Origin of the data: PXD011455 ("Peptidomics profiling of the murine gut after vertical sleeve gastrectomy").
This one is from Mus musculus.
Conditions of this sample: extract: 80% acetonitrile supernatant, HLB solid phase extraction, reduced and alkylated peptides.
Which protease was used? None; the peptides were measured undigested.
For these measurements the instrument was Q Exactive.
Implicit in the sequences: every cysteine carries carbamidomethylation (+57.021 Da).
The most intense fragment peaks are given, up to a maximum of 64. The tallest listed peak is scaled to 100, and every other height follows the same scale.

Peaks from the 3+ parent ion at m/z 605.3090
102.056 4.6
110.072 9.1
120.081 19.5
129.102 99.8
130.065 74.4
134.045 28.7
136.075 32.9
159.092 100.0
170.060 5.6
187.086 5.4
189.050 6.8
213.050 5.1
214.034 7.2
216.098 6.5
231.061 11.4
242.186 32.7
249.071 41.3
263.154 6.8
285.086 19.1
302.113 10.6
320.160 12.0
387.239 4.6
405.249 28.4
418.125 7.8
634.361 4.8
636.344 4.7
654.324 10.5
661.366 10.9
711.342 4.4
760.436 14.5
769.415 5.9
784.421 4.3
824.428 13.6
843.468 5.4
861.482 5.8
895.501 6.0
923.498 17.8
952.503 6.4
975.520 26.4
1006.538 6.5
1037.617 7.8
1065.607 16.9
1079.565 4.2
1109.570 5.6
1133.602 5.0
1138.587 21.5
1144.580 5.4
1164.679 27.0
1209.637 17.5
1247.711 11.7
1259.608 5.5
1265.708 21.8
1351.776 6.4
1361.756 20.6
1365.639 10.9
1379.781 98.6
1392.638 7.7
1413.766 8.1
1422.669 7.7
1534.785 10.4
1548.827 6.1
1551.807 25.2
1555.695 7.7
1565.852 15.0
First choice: LKYPIEHGIITNWDD
ID confidence: confident
Modified residues: none
Chemical formula: C84H124N20O25
Error: +0.3 ppm
Intensity explained: 48%
Bonds covered: 7 of 14
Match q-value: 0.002
Observed mass: 1812.905 Da
Order not shown by the fragments: L1-K2, P4-I10
Assignments:
- 102.06: Imm-E
- 110.07: Imm-H
- 134.05: y1
- 136.08: Imm-Y
- 159.09: Imm-W
- 216.10: internal TN
- 231.06: y2-H2O
- 242.19: b2
- 249.07: y2
- 302.11: internal WD
- 387.24: b3-H2O
- 405.25: b3
- 1164.68: b10
- 1247.71: b11-H2O
- 1265.71: b11
- 1351.78: a12
- 1361.76: b12-H2O
- 1379.78: b12
- 1392.64: y12-NH3
- 1548.83: b13-NH3
- 1555.70: y13-NH3
- 1565.85: b13